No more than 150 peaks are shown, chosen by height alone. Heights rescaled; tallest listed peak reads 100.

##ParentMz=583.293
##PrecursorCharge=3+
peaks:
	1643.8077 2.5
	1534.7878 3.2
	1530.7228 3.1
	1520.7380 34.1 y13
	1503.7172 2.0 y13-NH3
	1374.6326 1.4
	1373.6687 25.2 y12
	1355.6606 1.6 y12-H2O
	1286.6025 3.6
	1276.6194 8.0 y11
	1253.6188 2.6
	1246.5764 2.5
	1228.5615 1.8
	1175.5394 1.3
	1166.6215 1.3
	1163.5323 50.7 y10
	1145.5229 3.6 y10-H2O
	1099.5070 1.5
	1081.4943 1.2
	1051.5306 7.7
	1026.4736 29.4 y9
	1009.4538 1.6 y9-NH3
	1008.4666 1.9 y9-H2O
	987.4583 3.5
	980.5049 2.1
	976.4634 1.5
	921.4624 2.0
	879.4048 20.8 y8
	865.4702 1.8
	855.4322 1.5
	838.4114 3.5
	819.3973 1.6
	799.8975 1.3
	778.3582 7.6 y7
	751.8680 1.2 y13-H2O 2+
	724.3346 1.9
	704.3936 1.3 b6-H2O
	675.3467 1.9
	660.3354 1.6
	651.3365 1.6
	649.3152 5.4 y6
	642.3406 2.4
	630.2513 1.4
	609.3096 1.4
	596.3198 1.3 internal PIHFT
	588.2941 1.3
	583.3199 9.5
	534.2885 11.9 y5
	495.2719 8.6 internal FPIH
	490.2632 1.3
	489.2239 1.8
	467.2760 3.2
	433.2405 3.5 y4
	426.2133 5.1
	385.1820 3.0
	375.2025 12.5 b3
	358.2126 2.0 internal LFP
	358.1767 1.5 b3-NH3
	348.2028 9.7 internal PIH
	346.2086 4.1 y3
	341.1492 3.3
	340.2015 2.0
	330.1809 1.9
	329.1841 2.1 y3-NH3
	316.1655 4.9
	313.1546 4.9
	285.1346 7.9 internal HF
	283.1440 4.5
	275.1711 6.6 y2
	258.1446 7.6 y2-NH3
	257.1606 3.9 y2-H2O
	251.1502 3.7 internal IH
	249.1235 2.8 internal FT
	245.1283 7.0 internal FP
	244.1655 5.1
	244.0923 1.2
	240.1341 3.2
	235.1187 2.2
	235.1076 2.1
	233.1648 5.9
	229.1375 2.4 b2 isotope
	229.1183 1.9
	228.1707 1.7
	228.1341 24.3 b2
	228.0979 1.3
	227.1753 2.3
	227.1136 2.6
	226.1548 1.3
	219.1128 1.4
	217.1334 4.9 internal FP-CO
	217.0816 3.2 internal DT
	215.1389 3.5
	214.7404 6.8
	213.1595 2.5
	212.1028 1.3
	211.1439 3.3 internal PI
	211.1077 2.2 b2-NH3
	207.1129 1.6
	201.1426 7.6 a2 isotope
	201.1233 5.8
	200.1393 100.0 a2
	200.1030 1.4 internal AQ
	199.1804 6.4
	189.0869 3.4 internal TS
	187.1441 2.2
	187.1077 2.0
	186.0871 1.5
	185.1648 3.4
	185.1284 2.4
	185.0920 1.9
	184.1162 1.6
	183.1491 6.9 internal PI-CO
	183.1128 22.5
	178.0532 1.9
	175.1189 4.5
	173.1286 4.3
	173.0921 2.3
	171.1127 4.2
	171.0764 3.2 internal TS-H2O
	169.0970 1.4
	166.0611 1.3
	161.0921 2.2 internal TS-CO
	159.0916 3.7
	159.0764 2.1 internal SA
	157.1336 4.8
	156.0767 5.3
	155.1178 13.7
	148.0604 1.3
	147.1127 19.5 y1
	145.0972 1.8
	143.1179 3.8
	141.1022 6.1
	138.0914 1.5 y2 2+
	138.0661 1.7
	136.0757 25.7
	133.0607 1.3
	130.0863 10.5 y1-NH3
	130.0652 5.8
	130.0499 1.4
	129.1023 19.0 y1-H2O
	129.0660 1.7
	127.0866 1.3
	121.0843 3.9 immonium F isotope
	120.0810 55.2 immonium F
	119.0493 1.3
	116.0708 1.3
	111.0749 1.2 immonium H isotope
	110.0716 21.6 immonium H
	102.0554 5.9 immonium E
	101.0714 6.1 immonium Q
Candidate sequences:
1. NLFPIHFTEDTSAQK [99%]
Cleavages seen: 13 of 14
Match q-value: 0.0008

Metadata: Organism: Nicotiana benthamiana. Conditions of this sample: material: leaf; extract: streptavidin-enriched biotinylated proteins; treatment: biotin labelling; method: Q Exactive HF, top7; pooled peak list. Digestion was done with trypsin. Multiply charged fragments may be listed at their singly charged m/z, since the data were charge-deconvoluted.